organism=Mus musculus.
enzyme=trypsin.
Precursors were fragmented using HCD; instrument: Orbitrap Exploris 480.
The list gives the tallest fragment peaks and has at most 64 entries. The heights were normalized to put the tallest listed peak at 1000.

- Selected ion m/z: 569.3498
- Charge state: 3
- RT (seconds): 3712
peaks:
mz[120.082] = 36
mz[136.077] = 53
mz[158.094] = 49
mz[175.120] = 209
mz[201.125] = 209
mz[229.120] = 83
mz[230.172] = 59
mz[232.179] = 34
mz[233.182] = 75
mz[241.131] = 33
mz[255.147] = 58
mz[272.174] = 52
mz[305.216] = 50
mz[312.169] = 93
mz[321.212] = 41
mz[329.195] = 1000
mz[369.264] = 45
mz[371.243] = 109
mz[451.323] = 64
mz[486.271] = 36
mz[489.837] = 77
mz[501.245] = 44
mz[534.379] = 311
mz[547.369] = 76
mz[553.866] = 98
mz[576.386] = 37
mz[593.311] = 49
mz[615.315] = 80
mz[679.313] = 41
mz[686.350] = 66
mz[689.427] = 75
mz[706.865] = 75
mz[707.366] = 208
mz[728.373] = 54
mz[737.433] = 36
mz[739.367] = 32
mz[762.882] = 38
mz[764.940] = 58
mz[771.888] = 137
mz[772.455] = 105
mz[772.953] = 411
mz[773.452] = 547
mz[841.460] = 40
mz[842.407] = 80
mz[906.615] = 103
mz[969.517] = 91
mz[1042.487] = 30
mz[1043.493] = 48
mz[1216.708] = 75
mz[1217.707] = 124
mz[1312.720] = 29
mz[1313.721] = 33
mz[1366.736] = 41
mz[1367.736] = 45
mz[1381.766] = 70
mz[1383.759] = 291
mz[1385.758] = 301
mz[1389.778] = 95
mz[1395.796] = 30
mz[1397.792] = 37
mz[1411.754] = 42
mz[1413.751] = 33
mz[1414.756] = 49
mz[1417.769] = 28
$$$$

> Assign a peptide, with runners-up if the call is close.
- (+304.21)-K(+304.21)GALQVGDGPR (confident, 99%)

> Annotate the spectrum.
y1 175.120
y2 272.174
y3 329.195
y5 501.245
y7 728.373
y8 841.460
y10 969.517
b1++ 369.264
b4++ 489.837
b5++ 553.866
b8++ 689.427
y1-NH3 158.094
y2-NH3 255.147
y3-NH3 312.169
cleaved tag 305.216

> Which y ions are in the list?
y1, y2, y3, y5, y7, y8 and y10.

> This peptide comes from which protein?
Agrin (Agrn, A2ASQ1), residues 1617 to 1627.

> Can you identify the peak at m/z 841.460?
You are looking at y8 at m/z 841.460, which corresponds to the last 8 residues (LQVGDGPR), charge 1+.